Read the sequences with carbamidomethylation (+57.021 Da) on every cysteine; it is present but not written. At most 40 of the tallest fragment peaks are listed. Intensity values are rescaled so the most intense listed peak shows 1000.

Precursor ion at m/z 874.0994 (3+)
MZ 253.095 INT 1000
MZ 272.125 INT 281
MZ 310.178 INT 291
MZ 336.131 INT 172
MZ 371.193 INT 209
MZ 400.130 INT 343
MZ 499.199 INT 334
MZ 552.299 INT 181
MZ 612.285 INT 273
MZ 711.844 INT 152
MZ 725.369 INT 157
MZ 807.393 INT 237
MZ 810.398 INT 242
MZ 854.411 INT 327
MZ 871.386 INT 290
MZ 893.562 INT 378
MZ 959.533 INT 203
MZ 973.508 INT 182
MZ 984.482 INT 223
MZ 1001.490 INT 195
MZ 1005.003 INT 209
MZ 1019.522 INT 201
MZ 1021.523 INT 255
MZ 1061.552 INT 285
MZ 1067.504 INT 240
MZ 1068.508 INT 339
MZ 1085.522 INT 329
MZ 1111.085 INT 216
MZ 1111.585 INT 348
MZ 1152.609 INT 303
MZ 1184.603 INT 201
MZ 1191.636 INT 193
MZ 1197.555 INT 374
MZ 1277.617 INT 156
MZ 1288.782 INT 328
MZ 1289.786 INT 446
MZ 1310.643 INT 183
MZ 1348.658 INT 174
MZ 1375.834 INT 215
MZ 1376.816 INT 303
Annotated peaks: no ion series assigned
First choice: unknown

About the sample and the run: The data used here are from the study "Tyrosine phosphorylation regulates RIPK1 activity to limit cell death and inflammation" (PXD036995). The specimen is from Homo sapiens. The study asks how tyrosine phosphorylation of RIPK1 regulates TNF-induced cell death and inflammation. For the proteomics part, Flag-tagged human RIPK1 was overexpressed in HEK293T cells and immunoprecipitated to identify associated proteins, including candidate kinases, by LC-MS/MS of excised gel bands. Experimental condition: strain: HEK293T; material: cells; genotype: overexpression of Flag-tagged human RIPK1; treatment: anti-Flag pull-down of Flag-RIPK1; extract: anti-Flag immunoprecipitate, in-gel tryptic digest. For digestion, trypsin was used. Acquired on Orbitrap Fusion with HCD.